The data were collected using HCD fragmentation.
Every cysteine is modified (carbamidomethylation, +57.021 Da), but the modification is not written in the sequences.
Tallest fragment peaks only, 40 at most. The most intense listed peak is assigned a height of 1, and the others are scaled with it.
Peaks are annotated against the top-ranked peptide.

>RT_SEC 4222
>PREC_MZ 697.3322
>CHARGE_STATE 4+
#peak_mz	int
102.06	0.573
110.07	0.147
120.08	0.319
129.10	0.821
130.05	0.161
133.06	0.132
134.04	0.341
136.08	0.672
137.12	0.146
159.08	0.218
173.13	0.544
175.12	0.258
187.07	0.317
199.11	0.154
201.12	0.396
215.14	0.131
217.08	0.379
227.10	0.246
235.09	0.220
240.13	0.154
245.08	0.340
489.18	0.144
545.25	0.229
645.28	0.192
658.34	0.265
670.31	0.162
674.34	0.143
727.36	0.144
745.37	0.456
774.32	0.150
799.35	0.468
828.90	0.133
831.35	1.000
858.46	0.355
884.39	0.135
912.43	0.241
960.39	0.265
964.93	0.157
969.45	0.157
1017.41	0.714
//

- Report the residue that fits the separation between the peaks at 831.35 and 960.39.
  The observed gap, 129.04, agrees with the residue mass of glutamate (E), 129.04.

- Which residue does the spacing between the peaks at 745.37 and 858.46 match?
  The residue mass of leucine or isoleucine (L/I) is 113.08, which matches the gap of 113.09.

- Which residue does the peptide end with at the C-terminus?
  Aspartate, written D.

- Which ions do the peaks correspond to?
  - 102.06: imm(E)
- 134.04: y1
- 159.08: internal EG-CO
- 173.13: a2
- 187.07: internal EG
- 199.11: internal PE-CO
- 201.12: b2
- 217.08: internal ES
- 227.10: internal PE
- 245.08: y2-H2O
- 489.18: y4
- 645.28: y5
- 670.31: internal PEKEGE
- 674.34: b6
- 727.36: b7-H2O
- 745.37: b7
- 774.32: y6
- 828.90: b15^2
- 831.35: y7
- 858.46: b8
- 960.39: y8
- 964.93: y17^2
- 1017.41: y9

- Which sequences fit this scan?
  SLKESEALPEKEGEELGEGERPEED
Reliability: firm, 99%